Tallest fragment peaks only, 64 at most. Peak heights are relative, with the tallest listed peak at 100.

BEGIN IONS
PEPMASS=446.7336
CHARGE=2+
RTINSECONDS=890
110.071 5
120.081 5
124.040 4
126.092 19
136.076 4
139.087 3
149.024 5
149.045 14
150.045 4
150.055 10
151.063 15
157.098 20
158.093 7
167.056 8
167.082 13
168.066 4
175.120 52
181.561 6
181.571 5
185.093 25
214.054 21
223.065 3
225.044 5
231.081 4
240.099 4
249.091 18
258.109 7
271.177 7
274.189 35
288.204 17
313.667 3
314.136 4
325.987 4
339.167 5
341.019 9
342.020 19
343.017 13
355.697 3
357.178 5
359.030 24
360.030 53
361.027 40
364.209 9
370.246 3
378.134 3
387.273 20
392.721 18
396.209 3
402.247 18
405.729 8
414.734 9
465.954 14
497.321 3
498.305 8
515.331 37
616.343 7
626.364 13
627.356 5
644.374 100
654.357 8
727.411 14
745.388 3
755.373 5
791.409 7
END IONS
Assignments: 175.120: y1, 288.204: y2, 387.273: y3, 515.331: y4, 644.374: y5, 791.409: y6, 396.209: y6²⁺, 249.091: b2, 378.134: b3, 158.093: y1-NH3, 271.177: y2-NH3, 370.246: y3-NH3, 497.321: y4-H2O, 498.305: y4-NH3, 626.364: y5-H2O, 727.411: y6-CH4SO, 364.209: y6-CH4SO²⁺, 185.093: b2-CH4SO, 231.081: b2-H2O, 314.136: b3-CH4SO, 414.734: p-CH4SO²⁺, 339.167: int(EQV-H2O), 357.178: int(EQV)
Peptide candidates:
1. TM[Oxidation]EQVIR - 99%
Mods: oxidation on M2; Molecular formula: C36H65N11O13S; Calculated mass: 891.4484 Da; Mass error: +4.8 ppm; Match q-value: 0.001; Protein's organism: Saccharomyces cerevisiae; Cleavage: one end was not made by the enzyme; Residues whose order the peaks leave open: none

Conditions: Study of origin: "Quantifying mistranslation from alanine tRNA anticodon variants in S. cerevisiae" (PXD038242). The specimen is from Saccharomyces cerevisiae. Digestion enzyme: trypsin. Spectra were recorded on Orbitrap Eclipse using HCD fragmentation.